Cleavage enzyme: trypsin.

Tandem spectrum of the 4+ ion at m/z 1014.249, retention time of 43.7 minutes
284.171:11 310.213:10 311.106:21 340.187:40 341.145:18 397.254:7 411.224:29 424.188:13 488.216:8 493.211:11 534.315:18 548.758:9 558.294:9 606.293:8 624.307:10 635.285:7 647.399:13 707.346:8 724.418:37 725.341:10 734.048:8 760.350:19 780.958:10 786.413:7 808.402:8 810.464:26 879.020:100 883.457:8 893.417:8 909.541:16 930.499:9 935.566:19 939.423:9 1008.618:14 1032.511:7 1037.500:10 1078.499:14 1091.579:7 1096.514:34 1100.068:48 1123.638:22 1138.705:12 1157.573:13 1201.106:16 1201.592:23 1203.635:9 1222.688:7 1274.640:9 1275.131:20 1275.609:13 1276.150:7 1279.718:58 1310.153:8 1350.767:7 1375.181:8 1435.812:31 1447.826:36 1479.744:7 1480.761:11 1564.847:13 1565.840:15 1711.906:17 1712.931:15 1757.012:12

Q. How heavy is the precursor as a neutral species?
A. Applying (m/z − 1.00728) × 4 yields 4052.967 Da.

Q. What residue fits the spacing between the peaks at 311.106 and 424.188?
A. The peaks are 113.082 apart, matching leucine or isoleucine (L/I) with residue mass 113.084.

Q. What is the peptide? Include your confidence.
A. YM[+15.9949]LSLTWNAPIEAFSDPNEFFEGVGVDVVYLHLHK
Chance of being right: 0.98

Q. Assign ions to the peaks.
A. 284.171 is y2, 311.106 is b2, 340.187 is internal-PIE, 341.145 is internal-PNE, 397.254 is y3, 411.224 is internal-APIE, 424.188 is b3, 488.216 is internal-PNEF, 493.211 is b4-H2O, 534.315 is y4, 558.294 is internal-PIEAF, 606.293 is b5-H2O, 624.307 is b5, 635.285 is internal-PNEFF, 647.399 is y5, 707.346 is b6-H2O, 725.341 is b6, 810.464 is y6, 893.417 is b7-H2O, 909.541 is y7, 1008.618 is y8, 1032.511 is b9-CH4SO, 1078.499 is b9-H2O, 1096.514 is b9, 1100.068 is y19++, 1123.638 is y9, 1157.573 is y20++, 1201.106 is y21++, 1222.688 is y10, 1274.640 is y22++, 1275.131 is y22++ isotope, 1279.718 is y11, 1310.153 is y23++, 1435.812 is y13, 1479.744 is y26++, 1564.847 is y14, 1565.840 is y14 isotope, 1711.906 is y15